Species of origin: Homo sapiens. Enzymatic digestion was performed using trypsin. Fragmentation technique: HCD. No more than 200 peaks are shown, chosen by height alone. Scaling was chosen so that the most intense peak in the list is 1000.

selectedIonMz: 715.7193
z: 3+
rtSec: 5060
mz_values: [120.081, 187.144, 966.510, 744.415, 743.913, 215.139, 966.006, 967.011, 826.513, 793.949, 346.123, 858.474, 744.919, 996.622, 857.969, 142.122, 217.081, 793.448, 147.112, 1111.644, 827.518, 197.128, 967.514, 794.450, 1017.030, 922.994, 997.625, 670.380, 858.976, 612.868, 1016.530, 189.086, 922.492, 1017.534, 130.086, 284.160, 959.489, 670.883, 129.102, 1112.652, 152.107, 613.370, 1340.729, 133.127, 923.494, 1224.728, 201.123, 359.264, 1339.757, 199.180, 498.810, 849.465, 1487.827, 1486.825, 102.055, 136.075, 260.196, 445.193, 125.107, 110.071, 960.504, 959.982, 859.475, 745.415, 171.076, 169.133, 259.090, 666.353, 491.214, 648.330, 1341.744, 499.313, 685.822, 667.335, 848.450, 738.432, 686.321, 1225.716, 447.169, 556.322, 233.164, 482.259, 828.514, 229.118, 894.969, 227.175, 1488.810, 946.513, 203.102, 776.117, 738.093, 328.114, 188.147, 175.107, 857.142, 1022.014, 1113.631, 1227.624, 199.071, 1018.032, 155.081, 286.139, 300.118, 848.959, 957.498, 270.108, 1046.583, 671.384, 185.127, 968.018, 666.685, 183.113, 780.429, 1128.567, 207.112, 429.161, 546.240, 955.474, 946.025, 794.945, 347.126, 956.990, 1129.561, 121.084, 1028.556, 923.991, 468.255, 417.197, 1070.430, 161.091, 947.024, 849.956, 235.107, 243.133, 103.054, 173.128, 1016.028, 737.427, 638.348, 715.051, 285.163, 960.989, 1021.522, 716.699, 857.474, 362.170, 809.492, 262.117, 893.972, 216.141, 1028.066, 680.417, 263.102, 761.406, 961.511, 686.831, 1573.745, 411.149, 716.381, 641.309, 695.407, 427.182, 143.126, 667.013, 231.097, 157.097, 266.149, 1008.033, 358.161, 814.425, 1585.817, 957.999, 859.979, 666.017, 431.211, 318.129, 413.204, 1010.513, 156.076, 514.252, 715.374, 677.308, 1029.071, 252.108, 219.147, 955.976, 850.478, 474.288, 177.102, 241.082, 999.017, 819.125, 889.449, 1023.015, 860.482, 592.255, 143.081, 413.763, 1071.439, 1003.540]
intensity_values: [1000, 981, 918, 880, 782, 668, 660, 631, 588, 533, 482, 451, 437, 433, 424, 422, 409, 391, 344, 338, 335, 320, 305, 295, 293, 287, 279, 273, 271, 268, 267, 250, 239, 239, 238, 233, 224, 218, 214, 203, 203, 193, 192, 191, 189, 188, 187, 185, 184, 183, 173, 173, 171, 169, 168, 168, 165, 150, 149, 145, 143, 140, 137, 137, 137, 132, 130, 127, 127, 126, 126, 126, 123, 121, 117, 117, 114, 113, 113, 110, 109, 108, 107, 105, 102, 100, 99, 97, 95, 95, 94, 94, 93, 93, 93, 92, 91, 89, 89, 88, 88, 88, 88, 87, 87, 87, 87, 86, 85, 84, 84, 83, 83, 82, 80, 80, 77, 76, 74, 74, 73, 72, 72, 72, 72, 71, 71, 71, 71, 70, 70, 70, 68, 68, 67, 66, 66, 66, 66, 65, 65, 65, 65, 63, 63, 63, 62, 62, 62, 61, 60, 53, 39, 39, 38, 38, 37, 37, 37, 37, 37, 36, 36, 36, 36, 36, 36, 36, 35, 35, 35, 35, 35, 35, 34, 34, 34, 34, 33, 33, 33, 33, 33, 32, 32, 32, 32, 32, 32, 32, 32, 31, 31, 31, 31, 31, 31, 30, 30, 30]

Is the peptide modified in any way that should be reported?
No, none to report.

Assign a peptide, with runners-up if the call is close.
LTSEEVFDLDGIPRVDVLK (0.99)

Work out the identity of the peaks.
147.112 (y1) | 260.196 (y2) | 359.264 (y3) | 474.288 (y4) | 826.513 (y7) | 413.763 (y7^2) | 996.622 (y9) | 498.810 (y9^2) | 1111.644 (y10) | 556.322 (y10^2) | 1224.728 (y11) | 612.868 (y11^2) | 1339.757 (y12) | 670.380 (y12^2) | 1486.825 (y13) | 743.913 (y13^2) | 793.448 (y14^2) | 857.969 (y15^2) | 922.492 (y16^2) | 966.006 (y17^2) | 1016.530 (y18^2) | 215.139 (b2) | 431.211 (b4) | 129.102 (y1-H2O) | 130.086 (y1-NH3) | 809.492 (y7-NH3) | 849.465 (y15-NH3^2) | 197.128 (b2-H2O) | 284.160 (b3-H2O) | 413.204 (b4-H2O) | 641.309 (b6-H2O) | 187.144 (a2) | 161.091 (internal TS-CO) | 171.076 (internal TS-H2O) | 189.086 (internal TS) | 199.071 (internal SE-H2O) | 201.123 (internal EV-CO) | 217.081 (internal SE) | 229.118 (internal EV) | 231.097 (internal EE-CO) | 235.107 (internal FD-CO) | 241.082 (internal EE-H2O) | 259.090 (internal EE) | 263.102 (internal FD) | 286.139 (internal LDG) | 300.118 (internal TSE-H2O) | 318.129 (internal TSE) | 328.114 (internal SEE-H2O) | 346.123 (internal SEE) | 358.161 (internal EEV) | 362.170 (internal VFD) | 445.193 (internal SEEV) | 447.169 (internal TSEE) | 468.255 (internal PRVD) | 491.214 (internal EVFD) | 102.055 (E immonium) | 120.081 (F immonium) | 121.084 (F immonium+i) | 188.147 (a2+i) | 216.141 (b2+i) | 285.163 (b3-H2O+i) | 347.126 (internal SEE+i) | 499.313 (y9^2+i) | 613.370 (y11^2+i) | 670.883 (y12^2+i) | 671.384 (y12^2+2i) | 744.415 (y13^2+i) | 744.919 (y13^2+2i) | 745.415 (y13^2+3i) | 793.949 (y14^2+i) | 794.450 (y14^2+2i) | 794.945 (y14^2+3i) | 827.518 (y7+i) | 858.474 (y15^2+i) | 858.976 (y15^2+2i) | 859.475 (y15^2+3i) | 922.994 (y16^2+i) | 923.494 (y16^2+2i) | 923.991 (y16^2+3i) | 966.510 (y17^2+i) | 967.011 (y17^2+2i) | 967.514 (y17^2+3i) | 997.625 (y9+i) | 1017.030 (y18^2+i) | 1017.534 (y18^2+2i) | 1018.032 (y18^2+3i) | 1112.652 (y10+i) | 1487.827 (y13+i)

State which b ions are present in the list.
b2 and b4.

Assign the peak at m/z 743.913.
That's y13^2 at m/z 743.913, in other words the last 13 residues (FDLDGIPRVDVLK), charge 2+.

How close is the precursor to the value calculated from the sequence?
Since the calculated m/z is 715.7194, the error works out to -0.2 ppm.

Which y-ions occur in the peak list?
y1, y2, y3, y4, y7, y9, y10, y11, y12, y13, y14, y15, y16, y17 and y18.